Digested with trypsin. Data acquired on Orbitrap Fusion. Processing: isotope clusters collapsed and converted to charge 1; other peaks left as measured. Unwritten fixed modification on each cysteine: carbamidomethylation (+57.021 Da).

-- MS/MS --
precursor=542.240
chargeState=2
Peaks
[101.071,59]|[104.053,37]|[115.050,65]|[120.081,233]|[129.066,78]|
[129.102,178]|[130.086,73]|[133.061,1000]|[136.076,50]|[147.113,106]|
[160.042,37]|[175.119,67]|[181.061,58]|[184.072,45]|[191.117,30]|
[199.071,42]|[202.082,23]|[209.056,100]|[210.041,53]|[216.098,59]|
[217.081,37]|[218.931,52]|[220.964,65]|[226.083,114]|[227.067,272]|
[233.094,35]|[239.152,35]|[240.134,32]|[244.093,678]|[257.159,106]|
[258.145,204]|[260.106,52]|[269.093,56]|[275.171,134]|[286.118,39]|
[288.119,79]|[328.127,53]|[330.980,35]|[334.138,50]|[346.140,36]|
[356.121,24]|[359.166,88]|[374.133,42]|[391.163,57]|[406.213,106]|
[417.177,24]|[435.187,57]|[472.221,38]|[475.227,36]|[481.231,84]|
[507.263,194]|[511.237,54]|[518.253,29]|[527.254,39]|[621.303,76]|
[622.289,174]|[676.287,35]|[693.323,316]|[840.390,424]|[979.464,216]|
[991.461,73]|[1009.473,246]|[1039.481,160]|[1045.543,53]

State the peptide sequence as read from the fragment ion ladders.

The 2+ precursor ion, m/z 542.240, has neutral mass 1082.465 Da.

Here is the y series, read from the C-terminus and starting from water plus a proton (19.018):
y1 147.113: +128.095 = K
y2 275.171: +128.058 = Q
y3 406.213: +131.042 = M
y4 507.263: +101.050 = T
y5 622.289: +115.026 = D
y6 693.323: +71.034 = A
y7 840.390: +147.067 = F
Difference between MH+ and the last y ion: 243.08 = a gap, perhaps D + Q, or E + N, or G + W

Start at 1.007 (a proton) and follow the b series from the N-terminus:
b2 244.093: +243.086 = a gap, perhaps D + Q, or E + N, or G + W
b3 391.163: +147.070 = F

Together the steps give (243.086 Da)FADTMQK, with each open stretch written as its mass.

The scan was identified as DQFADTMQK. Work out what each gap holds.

- DQ: calculated 243.086, observed 243.086
Total: 1082.470 Da calculated, 1082.465 Da from the precursor.

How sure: confident, 99%
Fragment ions: b2 244.093, y7 840.390, y6 693.323, b2-NH3 227.067, immonium F 120.081, y2-NH3 258.145, y4 507.263, y1-H2O 129.102, y5 622.289, y2 275.171, b2-H2O 226.083, y3 406.213, y2-H2O 257.159, y1 147.113, int. ADT 288.119, y1-NH3 130.086, immonium Q 101.071, a2 216.098, int. FADT 435.187, b3 391.163, int. MQ 260.106, int. FAD 334.138, b3-NH3 374.133, int. DT-H2O 199.071, int. DT 217.081, immonium M 104.053, int. TM 233.094